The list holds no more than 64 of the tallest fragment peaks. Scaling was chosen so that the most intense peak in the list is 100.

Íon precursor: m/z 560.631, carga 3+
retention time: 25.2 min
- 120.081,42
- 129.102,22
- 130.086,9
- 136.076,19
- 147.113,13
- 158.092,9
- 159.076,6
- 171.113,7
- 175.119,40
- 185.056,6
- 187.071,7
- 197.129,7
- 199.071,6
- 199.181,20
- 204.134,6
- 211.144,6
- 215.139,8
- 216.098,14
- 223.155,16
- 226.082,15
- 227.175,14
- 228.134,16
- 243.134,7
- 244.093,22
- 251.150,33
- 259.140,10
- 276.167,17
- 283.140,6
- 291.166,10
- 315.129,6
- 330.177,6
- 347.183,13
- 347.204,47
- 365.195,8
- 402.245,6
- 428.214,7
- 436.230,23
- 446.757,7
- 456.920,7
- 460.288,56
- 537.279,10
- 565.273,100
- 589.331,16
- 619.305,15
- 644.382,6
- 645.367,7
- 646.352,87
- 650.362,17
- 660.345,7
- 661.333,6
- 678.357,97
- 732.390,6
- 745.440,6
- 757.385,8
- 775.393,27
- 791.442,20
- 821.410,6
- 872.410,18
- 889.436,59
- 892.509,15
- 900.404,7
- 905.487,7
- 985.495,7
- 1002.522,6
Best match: HLNAEIINEGEIATR
Conf.: almost certain
Other candidates: none found
Theoretical neutral mass: 1678.8638 Da; Matched intensity: 79%; Cleavages seen: 13 of 14; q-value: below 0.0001; From protein: Phosphate acetyltransferase (pta, B6EI60); Precursor neutral mass: 1678.871 Da; Stretches of unproven order: H1-L2
Peak annotations: 158.092 -> y1-NH3, 159.076 -> int. EG-CO, 175.119 -> y1, 187.071 -> int. EG, 199.181 -> int. II-CO, 215.139 -> int. EI-CO, 216.098 -> int. NE-CO, 223.155 -> a2, 226.082 -> int. NE-H2O, 227.175 -> int. II, 228.134 -> int. LN, 243.134 -> int. EI, 244.093 -> int. NE, 251.150 -> b2, 259.140 -> y2-NH3, 276.167 -> y2, 283.140 -> b5(2+), 315.129 -> int. NAE, 330.177 -> y3-NH3, 347.183 -> b3-H2O, 347.204 -> y3, 365.195 -> b3, 428.214 -> int. LNAE, 436.230 -> b4, 460.288 -> y4, 537.279 -> a5, 565.273 -> b5, 589.331 -> y5, 646.352 -> y6, 650.362 -> a6, 660.345 -> b6-H2O, 661.333 -> b6-NH3, 678.357 -> b6, 757.385 -> y7-H2O, 775.393 -> y7, 791.442 -> b7, 872.410 -> y8-NH3, 889.436 -> y8, 905.487 -> b8, 985.495 -> y9-NH3, 1002.522 -> y9

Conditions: Sampled organism(s): Aliivibrio salmonicida LFI1238. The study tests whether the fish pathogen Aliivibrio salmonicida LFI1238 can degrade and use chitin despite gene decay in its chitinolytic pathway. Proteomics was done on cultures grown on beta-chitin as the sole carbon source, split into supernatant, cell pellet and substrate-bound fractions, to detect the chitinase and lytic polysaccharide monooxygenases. Sample details: strain: LFI1238; medium: minimal medium with 1% beta-chitin as sole carbon source; time: mid-exponential phase. Proteins were digested with trypsin. Peptides were fragmented with HCD and the spectra were recorded on Q Exactive.